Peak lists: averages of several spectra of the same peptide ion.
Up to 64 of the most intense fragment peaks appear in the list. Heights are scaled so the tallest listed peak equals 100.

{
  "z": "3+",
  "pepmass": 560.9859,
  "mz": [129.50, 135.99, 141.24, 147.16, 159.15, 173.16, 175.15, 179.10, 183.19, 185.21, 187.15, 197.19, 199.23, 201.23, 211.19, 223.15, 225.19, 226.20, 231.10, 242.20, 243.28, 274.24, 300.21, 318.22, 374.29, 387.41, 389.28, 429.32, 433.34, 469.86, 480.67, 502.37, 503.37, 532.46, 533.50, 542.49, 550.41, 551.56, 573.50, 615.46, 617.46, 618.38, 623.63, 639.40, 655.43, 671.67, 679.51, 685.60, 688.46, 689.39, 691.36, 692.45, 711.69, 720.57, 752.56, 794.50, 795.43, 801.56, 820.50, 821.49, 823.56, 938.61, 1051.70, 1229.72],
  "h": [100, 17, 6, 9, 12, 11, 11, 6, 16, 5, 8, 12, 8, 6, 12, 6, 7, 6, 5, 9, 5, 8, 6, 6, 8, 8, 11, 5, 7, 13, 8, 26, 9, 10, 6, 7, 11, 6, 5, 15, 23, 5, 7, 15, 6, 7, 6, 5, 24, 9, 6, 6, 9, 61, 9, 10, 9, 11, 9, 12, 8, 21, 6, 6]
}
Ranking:
1. KIPLYQHIAN(+0.98)LAGNK (99%)
Modified residues: deamidation on N10; Chemical formula: C77H125N21O21; Monoisotopic mass: 1679.9359 Da; Matched intensity: 37%; Bonds covered: 10 of 14; Protein: Enolase 1 (ENO1, P26301); Order not fixed by the main ion series: K1-I2, P3-L4, Y5-Q6, G13-N14
Assigned peaks:
- y1, 147.16
- y3, 318.22
- y4, 389.28
- y5, 502.37
- y6, 617.46
- y7, 688.46
- y8, 801.56
- y9, 938.61
- y9 2+, 469.86
- y11, 1229.72
- y13 2+, 720.57
- b2, 242.20
- y3-H2O, 300.21
- b2-NH3, 225.19
- b5 or y11 2+, 615.46
- y5 iso1, 503.37
- y6 iso1, 618.38
- y7 iso1, 689.39

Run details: The sample analysed here came from Zea mays. Spectra were acquired by HCD fragmentation. The fragment scans are low resolution (about ±0.5 m/z).